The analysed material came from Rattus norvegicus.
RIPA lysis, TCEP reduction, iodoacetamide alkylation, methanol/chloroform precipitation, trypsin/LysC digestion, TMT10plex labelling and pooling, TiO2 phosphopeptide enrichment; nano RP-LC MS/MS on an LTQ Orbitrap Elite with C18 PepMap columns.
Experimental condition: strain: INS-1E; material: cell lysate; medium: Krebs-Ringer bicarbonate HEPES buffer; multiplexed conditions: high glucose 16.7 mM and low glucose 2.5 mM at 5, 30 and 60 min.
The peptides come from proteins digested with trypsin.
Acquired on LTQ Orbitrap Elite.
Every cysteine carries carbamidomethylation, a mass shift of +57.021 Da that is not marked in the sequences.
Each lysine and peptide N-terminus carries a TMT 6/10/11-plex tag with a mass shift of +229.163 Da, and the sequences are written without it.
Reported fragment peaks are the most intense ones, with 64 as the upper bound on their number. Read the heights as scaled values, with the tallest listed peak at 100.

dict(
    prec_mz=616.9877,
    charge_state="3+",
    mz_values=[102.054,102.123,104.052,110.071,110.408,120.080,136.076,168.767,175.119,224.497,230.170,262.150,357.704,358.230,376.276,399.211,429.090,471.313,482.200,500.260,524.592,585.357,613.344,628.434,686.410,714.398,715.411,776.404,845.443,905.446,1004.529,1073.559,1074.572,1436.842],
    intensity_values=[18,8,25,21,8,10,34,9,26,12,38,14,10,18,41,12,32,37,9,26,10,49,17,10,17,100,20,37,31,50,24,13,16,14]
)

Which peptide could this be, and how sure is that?
  AGLNEMVEYITHSR | 99%

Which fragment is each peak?
102.054: imm(E); 104.052: imm(M); 110.071: imm(H); 136.076: imm(Y); 175.119: y1; 230.170: intact tag; 262.150: y2; 358.230: b2; 399.211: y3; 471.313: b3; 500.260: y4; 585.357: b4; 613.344: y5; 686.410: a5; 714.398: b5; 776.404: y6; 845.443: b6; 905.446: y7; 1004.529: y8; 1073.559: b8; 1074.572: b8 isotope

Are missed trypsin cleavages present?
The peptide contains none.

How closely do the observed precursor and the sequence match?
Theoretical m/z 616.9874; mass error +0.5 ppm.

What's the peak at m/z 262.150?
The ion at m/z 262.150 is y2, corresponding to the last 2 residues (SR), charge 1+.

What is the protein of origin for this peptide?
Serine/threonine-protein phosphatase 2A 56 kDa regulatory subunit (Ppp2r5d, A0A8I6A6K6), residues 216 to 229; the same sequence is also encoded elsewhere (other genes: 1).